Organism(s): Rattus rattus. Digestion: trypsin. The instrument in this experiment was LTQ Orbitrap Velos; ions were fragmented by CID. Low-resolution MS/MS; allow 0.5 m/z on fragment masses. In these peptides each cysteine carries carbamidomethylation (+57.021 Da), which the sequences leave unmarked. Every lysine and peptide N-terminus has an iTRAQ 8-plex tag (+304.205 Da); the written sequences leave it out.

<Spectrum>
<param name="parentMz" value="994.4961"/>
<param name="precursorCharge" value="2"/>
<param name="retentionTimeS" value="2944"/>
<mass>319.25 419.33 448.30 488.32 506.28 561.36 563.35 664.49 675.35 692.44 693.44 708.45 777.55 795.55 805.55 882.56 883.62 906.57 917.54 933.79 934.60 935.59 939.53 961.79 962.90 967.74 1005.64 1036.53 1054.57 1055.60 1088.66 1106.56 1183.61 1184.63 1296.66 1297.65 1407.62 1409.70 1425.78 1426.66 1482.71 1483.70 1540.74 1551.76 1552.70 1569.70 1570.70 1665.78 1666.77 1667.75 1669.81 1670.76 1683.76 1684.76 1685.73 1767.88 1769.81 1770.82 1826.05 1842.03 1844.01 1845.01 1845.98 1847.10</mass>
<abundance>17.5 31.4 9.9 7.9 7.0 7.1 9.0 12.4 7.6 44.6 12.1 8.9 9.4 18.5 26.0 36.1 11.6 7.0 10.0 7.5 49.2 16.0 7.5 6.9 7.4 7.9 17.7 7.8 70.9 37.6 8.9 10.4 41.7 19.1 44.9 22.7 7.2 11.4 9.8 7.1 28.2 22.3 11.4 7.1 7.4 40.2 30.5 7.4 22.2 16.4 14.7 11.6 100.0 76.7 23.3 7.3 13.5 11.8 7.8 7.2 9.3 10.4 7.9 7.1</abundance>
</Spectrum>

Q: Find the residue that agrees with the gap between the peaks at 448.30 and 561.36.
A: Subtraction gives 113.06, which matches the residue mass of leucine or isoleucine (L/I) (113.08).

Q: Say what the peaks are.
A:
y3: 319.25
y4: 448.30
y5: 561.36
y6: 708.45
y7: 795.55
y8: 882.56
y10: 1054.57
y11: 1183.61
y12: 1296.66
y13: 1425.78
y14: 1482.71
y15: 1569.70
b1: 419.33
b2: 506.28
b3: 563.35
b4: 692.44
b5: 805.55
b6: 934.60
b7: 1005.64
b8: 1106.56
b12: 1540.74
b13: 1669.81
y10-18: 1036.53
y13-18: 1407.62
y15-18: 1551.76
y15-17: 1552.70
b2-18: 488.32
b4-17: 675.35
b6-17: 917.54
b8-18: 1088.66
b11-18: 1409.70
a4: 664.49
a6: 906.57
a5 or y7-18: 777.55
b4 13C: 693.44
y8 13C: 883.62
b6 13C: 935.59
y10 13C: 1055.60
y11 13C: 1184.63
y12 13C: 1297.65
y13 13C: 1426.66
y14 13C: 1483.70
y15 13C: 1570.70
b13 13C: 1670.76

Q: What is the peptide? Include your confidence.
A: NSGELEATSSFLESGR (near certain, 99%)

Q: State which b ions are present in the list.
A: b1, b2, b3, b4, b5, b6, b7, b8, b12 and b13.

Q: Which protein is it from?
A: Telomeric repeat-binding factor 2-interacting protein 1 (Terf2ip, Q5EAN7, Rattus norvegicus), residues 333 to 348.